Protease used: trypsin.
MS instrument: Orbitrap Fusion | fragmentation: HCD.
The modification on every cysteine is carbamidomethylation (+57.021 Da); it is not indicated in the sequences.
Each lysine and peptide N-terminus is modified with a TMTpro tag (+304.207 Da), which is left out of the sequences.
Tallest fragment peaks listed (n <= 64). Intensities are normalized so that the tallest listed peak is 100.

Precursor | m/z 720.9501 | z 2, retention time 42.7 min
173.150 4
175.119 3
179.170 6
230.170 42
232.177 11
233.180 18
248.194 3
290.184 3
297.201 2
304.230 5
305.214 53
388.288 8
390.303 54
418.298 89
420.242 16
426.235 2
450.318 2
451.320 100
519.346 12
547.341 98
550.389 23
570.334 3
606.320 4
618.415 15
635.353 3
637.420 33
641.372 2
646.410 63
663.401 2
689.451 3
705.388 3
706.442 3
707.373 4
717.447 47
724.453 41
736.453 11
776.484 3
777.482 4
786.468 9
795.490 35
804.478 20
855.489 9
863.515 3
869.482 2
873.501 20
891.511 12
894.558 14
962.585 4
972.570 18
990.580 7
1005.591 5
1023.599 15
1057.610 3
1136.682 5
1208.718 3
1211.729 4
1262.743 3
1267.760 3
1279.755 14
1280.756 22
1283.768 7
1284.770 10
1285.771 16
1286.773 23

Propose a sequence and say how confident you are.
#1 IEVASSVK (confidence 99%)

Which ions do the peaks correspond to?
| m/z | ion |
|---|---|
| 305.214 | whole tag |
| 390.303 | a1 |
| 418.298 | b1 |
| 451.320 | y1 |
| 519.346 | a2 |
| 547.341 | b2 |
| 550.389 | y2 |
| 618.415 | a3 |
| 637.420 | y3 |
| 646.410 | b3 |
| 689.451 | a4 |
| 706.442 | y4-H2O |
| 717.447 | b4 |
| 724.453 | y4 |
| 776.484 | a5 |
| 777.482 | y5-H2O |
| 786.468 | b5-H2O |
| 795.490 | y5 |
| 804.478 | b5 |
| 863.515 | a6 |
| 873.501 | b6-H2O |
| 891.511 | b6 |
| 894.558 | y6 |
| 962.585 | a7 |
| 972.570 | b7-H2O |
| 990.580 | b7 |
| 1005.591 | y7-H2O |
| 1023.599 | y7 |